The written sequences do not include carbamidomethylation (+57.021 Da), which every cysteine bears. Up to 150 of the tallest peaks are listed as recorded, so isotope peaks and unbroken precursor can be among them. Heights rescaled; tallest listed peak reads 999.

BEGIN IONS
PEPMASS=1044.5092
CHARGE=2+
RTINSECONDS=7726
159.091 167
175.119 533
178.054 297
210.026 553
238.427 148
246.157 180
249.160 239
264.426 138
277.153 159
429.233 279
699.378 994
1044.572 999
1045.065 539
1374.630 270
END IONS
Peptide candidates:
1. SVIEWVNM(ox)DADIPVQEAR: 90%
Modifications: oxidation on M8 | Calculated mass: 2086.9994 Da | Explained intensity: 44% | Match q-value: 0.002 | Protein match: Uncharacterized protein (LtaPh_1912651, A0A640KEC3) | Position in protein: 544-561
Interpreted peaks: {"699.378": "y(6)", "175.119": "y(1)", "429.233": "b(4)", "1374.630": "y(12)", "246.157": "y(2)", "159.091": "immonium W"}

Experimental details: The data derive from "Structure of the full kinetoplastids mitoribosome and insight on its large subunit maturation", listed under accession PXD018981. The study covers Leishmania tarentolae and Trypanosoma cruzi cruzi. Peptides were produced with trypsin as the protease. Instrument and fragmentation method: Q Exactive, HCD.